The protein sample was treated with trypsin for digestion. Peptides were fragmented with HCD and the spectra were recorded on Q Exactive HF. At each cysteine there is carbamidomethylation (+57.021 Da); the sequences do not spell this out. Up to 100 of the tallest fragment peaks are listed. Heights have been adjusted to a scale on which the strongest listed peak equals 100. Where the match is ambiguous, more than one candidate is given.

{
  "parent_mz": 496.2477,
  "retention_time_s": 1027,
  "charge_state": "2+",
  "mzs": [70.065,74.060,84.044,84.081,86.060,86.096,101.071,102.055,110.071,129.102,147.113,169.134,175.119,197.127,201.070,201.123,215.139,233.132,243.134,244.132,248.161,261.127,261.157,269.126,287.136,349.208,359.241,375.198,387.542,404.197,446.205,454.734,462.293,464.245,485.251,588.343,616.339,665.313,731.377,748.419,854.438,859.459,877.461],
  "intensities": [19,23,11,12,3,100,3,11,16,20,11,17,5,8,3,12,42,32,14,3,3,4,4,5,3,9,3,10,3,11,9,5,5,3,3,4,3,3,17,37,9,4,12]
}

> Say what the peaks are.
mz,ion
147.113,y1 +K
261.157,y2 +N
375.198,y3 +N
616.339,y5 +LQ
731.377,y6 +D
261.127,b2 +M[Oxidation]L
129.102,y1-H2O
244.132,y2-NH3
485.251,y4-H2O
197.127,b2-CH4SO
233.132,a2
84.044,immonium Q-NH3
84.081,immonium K-NH3
86.096,immonium L/I
101.071,immonium Q

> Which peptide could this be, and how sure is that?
{"M[Oxidation]LDLQNNK": "very high, 99%"}

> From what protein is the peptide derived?
Asporin (ASPN, Q9BXN1), residues 106 to 113.

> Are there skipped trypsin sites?
Zero missed sites.

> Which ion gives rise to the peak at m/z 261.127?
For m/z 261.127, the assignment is b2: the first 2 residues (ML), charge 1+.

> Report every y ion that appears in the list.
y1, y2, y3, y5 and y6.